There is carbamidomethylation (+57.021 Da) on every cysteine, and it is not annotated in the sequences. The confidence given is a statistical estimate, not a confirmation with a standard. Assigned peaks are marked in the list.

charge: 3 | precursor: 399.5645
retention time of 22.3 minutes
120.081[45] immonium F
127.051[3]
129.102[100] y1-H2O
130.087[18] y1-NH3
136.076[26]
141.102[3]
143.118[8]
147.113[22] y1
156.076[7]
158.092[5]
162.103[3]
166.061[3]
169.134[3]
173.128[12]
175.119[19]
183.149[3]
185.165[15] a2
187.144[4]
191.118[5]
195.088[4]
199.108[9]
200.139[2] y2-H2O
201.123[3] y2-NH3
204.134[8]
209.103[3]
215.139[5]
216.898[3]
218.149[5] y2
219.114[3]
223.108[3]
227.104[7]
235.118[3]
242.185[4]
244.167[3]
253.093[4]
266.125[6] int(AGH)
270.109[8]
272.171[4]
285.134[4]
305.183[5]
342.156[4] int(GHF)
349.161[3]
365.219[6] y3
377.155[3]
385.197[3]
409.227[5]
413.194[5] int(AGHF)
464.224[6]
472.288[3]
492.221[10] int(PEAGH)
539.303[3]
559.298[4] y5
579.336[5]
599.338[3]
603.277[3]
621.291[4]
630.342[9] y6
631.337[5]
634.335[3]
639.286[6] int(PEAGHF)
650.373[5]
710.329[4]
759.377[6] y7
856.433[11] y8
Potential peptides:
#1 VLKPEAGHFAK, 0.99
Molecular formula: C56H89N15O14
Calculated mass: 1195.6713 Da
Error: +0.3 ppm
Explained intensity: 54%
Backbone bonds with an ion: 7 of 10
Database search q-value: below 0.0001
Protein match: Large ribosomal subunit protein uL3 (rplC, B4F1I4)

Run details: Species in the dataset: Candida albicans and Proteus mirabilis HI4320. Sample conditions: strain: HI4320; medium: KBM cell culture medium; treatment: none (unconditioned medium); time: 5 h. The proteins were cleaved with trypsin. MS used: Q Exactive HF.